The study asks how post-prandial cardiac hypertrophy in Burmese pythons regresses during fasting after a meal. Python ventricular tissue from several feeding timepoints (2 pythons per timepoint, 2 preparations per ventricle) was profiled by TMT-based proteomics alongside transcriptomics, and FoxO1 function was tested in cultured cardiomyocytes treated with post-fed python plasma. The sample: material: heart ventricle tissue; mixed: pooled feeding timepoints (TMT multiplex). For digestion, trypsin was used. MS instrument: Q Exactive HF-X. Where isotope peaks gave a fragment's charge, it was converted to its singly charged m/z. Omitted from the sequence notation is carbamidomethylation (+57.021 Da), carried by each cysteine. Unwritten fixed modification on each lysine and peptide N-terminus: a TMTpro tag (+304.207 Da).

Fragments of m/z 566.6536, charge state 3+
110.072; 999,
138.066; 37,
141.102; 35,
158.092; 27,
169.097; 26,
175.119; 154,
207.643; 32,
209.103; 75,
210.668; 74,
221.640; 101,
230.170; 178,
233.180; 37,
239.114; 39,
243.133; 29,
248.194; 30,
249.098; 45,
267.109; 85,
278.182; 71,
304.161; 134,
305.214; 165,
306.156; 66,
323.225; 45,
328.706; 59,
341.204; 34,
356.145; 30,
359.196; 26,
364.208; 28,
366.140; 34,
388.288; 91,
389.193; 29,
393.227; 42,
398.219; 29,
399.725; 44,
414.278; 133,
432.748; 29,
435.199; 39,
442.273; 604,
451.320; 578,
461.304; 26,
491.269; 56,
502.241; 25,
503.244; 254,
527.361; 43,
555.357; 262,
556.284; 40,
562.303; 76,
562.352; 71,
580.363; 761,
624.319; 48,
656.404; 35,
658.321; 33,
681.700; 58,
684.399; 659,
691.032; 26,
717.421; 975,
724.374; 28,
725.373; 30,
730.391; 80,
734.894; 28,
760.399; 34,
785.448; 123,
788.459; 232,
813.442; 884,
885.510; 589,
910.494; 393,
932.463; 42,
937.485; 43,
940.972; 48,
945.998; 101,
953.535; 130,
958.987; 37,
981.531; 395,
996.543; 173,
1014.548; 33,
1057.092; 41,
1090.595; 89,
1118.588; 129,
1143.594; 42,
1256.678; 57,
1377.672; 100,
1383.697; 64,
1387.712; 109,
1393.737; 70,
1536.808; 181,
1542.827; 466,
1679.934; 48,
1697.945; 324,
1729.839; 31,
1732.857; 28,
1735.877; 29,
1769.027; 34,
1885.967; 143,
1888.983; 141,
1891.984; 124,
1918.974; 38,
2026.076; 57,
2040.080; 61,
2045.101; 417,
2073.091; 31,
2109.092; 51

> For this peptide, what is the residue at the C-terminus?
Lysine, i.e. K.

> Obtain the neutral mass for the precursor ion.
1696.939 Da, obtained as 3 × (m/z − 1.00728).

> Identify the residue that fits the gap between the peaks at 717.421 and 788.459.
The difference is 71.038, which corresponds to alanine (A), residue mass 71.037.

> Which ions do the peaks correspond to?
451.320 is y(1), 580.363 is y(2), 717.421 is y(3), 788.459 is y(4), 885.510 is y(5), 1014.548 is y(6), 1143.594 is y(7), 1256.678 is y(8), 442.273 is b(1), 221.640 is b(1)++, 555.357 is b(2), 278.182 is b(2)++, 684.399 is b(3), 813.442 is b(4), 910.494 is b(5), 981.531 is b(6), 491.269 is b(6)++, 1118.588 is b(7), 624.319 is b(8)++, 562.352 is y(2)-H2O, 996.543 is y(6)-H2O, 398.219 is b(4)-H2O++, 414.278 is a(1), 527.361 is a(2), 656.404 is a(3), 785.448 is a(4), 953.535 is a(6), 1090.595 is a(7), 1697.945 is prec, 141.102 is PA-CO internal, 169.097 is PA internal, 209.103 is AH internal, 239.114 is HE-CO internal, 243.133 is LE internal, 249.098 is HE-H2O internal, 267.109 is HE internal, 306.156 is PAH internal, 356.145 is EEP internal, 435.199 is EPAH internal, 110.072 is Imm-H, 305.214 is intact tag

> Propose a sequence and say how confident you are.
HLEEPAHEK (0.99)

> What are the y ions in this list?
y1, y2, y3, y4, y5, y6, y7 and y8.

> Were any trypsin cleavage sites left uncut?
Zero missed sites.

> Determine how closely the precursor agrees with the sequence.
Error in ppm: -0.2 (calculated m/z 566.6537).